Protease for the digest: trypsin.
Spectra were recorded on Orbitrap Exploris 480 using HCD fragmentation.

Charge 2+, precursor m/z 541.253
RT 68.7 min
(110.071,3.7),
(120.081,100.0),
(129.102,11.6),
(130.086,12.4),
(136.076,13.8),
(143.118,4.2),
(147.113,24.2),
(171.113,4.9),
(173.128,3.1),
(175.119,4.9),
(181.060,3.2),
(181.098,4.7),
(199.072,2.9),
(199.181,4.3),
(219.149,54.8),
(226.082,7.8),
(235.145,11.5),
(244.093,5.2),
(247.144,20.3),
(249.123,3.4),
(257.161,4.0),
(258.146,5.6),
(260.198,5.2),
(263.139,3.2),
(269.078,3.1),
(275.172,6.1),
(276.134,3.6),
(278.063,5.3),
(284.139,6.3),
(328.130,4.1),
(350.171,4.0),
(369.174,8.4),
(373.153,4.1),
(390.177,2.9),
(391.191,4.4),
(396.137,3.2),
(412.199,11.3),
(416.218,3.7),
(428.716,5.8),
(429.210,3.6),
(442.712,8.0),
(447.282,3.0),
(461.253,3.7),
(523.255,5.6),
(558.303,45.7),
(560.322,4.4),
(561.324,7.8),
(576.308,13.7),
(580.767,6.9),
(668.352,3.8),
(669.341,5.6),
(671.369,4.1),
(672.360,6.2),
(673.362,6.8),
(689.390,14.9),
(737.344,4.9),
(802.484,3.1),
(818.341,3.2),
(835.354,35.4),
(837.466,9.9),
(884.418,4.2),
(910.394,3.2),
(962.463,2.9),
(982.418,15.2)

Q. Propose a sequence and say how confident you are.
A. VFC[+45.9877]QPWQK, probability 99%

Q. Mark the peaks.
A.
- Imm-F, 120.081
- a2, 219.149
- y4, 558.303
- y6, 835.354
- y1, 147.113
- b2, 247.144
- y7, 982.418
- y1-NH3, 130.086
- y1-H2O, 129.102
- int(QPW), 412.199
- int(PW), 284.139
- y2, 275.172
- y2-NH3, 258.146
- y5-NH3, 669.341
- int(C[+45.9877]Q), 278.063
- y2-H2O, 257.161
- y3, 461.253
- b3, 396.137
- y6-NH3, 818.341

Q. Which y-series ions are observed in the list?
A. y1, y2, y3, y4, y6 and y7.

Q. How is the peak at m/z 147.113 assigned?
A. m/z 147.113 = y1; the last residue (K), charge 1+.